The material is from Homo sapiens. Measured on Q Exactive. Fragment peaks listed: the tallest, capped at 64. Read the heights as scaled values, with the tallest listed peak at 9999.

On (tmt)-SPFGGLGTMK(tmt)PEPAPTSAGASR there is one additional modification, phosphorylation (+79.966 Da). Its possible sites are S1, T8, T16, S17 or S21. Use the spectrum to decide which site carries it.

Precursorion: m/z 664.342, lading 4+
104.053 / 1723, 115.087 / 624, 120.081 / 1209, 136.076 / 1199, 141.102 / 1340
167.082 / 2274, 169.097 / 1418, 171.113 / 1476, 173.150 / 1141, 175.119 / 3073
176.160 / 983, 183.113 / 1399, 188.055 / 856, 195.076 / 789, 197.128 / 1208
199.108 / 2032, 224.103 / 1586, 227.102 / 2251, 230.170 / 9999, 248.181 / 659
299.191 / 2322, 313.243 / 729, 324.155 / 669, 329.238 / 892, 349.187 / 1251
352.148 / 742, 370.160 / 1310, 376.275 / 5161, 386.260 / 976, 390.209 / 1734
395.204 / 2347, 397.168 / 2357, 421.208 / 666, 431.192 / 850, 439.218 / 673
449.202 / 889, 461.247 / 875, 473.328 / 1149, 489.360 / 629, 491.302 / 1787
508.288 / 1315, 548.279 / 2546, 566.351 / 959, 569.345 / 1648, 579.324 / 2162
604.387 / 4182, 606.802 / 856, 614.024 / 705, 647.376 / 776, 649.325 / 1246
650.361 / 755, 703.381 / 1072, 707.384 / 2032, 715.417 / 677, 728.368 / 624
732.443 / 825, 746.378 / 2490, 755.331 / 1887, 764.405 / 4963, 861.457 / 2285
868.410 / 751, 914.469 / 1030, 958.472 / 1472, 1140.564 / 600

Position of the modification: S1. Written out: (tmt)-S(ph)PFGGLGTMK(tmt)PEPAPTSAGASR. b_1 at 397.168, b_5 at 755.331 and b_6 at 868.410 can be matched with the modification on S1, but not with it on T8. S1 fits b_1 at 397.168, y_8 at 746.378 and b_5 at 755.331; the alternative, T16, fails to. The site that agrees with b_1 at 397.168, y_6 at 548.279 and y_8 at 746.378 is S1 and not S17.

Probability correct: 0.99
Matched peaks: 175.119 (y_1), 390.209 (y_4), 461.247 (y_5), 548.279 (y_6), 649.325 (y_7), 746.378 (y_8), 914.469 (y_10), 1140.564 (y_12), 397.168 (b_1), 755.331 (b_5), 868.410 (b_6), 728.368 (y_8-H2O), 324.155 (internal-PEP), 647.376 (internal-GTMK(tmt)), 104.053 (M immonium), 120.081 (F immonium), 230.170 (whole tag)